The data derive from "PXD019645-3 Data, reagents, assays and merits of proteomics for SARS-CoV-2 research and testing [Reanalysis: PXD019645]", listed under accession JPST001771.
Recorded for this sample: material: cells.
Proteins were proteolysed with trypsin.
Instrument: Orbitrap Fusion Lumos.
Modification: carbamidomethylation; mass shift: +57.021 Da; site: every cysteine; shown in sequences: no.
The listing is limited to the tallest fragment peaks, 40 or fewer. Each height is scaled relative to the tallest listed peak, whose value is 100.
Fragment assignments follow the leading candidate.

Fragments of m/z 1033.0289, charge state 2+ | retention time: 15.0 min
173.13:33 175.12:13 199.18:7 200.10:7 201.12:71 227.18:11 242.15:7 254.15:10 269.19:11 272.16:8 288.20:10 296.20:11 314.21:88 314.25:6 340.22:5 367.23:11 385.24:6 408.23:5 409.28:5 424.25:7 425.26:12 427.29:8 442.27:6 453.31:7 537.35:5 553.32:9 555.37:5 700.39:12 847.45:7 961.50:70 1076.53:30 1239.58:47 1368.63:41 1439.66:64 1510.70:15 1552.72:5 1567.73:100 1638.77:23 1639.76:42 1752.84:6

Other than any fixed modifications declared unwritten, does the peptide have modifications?
None.

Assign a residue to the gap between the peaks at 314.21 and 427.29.
The distance between the peaks is 113.08, which fits the residue mass of leucine or isoleucine (L/I), 113.08.

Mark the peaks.
175.12  y1
288.20  y2
425.26  y3
553.32  y4
700.39  y5
847.45  y6
961.50  y7
1076.53  y8
1239.58  y9
1368.63  y10
1439.66  y11
1510.70  y12
1567.73  y13
1638.77  y14
201.12  b2
314.21  b3
427.29  b4
408.23  y3-NH3
296.20  b3-H2O
409.28  b4-H2O
173.13  a2
199.18  int LL-CO
200.10  int AGA
227.18  int LL
242.15  int LAG
1639.76  y14 isotope

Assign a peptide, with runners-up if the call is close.
SLLLAGAAEYDNFFQHLR
Confidence: 99%

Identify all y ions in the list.
y1, y2, y3, y4, y5, y6, y7, y8, y9, y10, y11, y12, y13 and y14.